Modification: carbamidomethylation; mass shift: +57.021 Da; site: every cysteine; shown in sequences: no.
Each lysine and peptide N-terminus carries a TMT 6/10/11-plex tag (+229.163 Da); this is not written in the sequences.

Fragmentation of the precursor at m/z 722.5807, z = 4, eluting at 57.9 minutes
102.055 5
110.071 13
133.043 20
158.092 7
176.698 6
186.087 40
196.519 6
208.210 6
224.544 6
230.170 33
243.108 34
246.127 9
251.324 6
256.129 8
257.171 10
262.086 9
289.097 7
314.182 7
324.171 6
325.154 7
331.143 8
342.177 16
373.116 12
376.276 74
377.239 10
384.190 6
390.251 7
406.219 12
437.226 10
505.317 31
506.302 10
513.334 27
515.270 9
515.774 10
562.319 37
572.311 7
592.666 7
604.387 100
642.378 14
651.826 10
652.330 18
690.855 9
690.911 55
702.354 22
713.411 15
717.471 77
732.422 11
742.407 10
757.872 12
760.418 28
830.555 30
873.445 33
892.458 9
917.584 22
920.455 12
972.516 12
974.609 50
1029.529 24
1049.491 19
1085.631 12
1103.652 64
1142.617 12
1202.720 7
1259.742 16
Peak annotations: 376.28 y1 +K; 513.33 y2 +H; 257.17 y2++; 642.38 y3 +E; 713.41 y4 +A; 873.45 y5 +C; 437.23 y5++; 972.52 y6 +V; 1029.53 y7 +G; 515.27 y7++; 1142.62 y8 +L; 651.83 y9++ +C; 702.35 y10++ +T; 377.24 b1 +F; 562.32 b3 +QG; 760.42 b5 +PT; 920.46 b6 +C; 1049.49 b7 +E; 757.87 y11-NH3++; 742.41 b5-H2O; 732.42 a5; 892.46 a6; 256.13 internal GPT; 331.14 internal CLG; 384.19 internal QGPT; 102.06 immonium E; 110.07 immonium H; 133.04 immonium C(cam); 230.17 cleaved tag; 515.77 y7++ isotope
Putative peptide: FQGPTCEM[Oxidation]CQTCLGVCAEHK - 99%
Modified residues: oxidation on M8; Formula: C113[13C]8H193N31[15N]2O38S5; Monoisotopic mass: 2886.2997 Da; From protein: Integrin beta-1 (ITGB1, P53713); Position in protein: 625-644; Species: Felis catus

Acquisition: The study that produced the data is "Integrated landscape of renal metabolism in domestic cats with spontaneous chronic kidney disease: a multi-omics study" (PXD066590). Material from Felis catus was analysed. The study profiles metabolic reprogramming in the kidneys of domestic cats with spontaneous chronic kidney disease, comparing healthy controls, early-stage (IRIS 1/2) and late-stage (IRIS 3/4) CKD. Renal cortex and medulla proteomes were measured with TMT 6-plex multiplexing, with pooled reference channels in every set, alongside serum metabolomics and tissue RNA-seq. Conditions of this sample: material: kidney medulla. Protein cleavage by trypsin. Instrument: Orbitrap Fusion Lumos.